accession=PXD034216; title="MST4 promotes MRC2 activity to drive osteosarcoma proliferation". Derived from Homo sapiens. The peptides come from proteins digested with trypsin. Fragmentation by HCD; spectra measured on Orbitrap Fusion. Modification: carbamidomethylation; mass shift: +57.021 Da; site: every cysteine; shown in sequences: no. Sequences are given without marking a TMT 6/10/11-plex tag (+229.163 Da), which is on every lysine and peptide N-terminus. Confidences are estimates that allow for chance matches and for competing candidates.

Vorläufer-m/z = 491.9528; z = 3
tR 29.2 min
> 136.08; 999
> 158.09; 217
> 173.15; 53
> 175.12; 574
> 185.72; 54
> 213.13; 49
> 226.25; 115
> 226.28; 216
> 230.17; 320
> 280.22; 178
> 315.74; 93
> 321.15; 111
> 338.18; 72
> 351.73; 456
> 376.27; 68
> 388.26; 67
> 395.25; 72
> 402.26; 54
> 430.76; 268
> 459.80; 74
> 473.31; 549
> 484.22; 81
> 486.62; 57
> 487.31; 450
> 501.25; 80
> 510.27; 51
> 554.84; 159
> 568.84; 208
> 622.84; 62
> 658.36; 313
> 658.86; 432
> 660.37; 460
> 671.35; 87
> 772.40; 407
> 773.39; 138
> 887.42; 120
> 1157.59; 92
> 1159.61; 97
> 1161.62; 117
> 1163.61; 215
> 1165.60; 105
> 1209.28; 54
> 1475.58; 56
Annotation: y1 +R = 175.12, y2 +Y = 338.18, y3 +Y = 501.25, y5 +GL = 671.35, y6 +T = 772.40, y7 +D = 887.42, b2(2+) +KD = 351.73, b3(2+) +T = 402.26, b4(2+) +G = 430.76, b5(2+) +L = 487.31, b6(2+) +Y = 568.84, y1-NH3 = 158.09, y2-NH3 = 321.15, y3-NH3 = 484.22, immonium Y = 136.08, intact tag = 230.17
Putative peptide: KDTGLYYR
Estimated confidence: 0.99
Chemical formula: C62[13C]8H110N14[15N]2O18; Share of listed intensity explained: 53%; Bonds covered: 7 of 7; Source protein: Cytochrome b5 reductase 4 (CYB5R4, Q7L1T6); Protein positions: 269-276; Taxon: Homo sapiens; Observed mass: 1472.837 Da; Order not fixed by the main ion series: none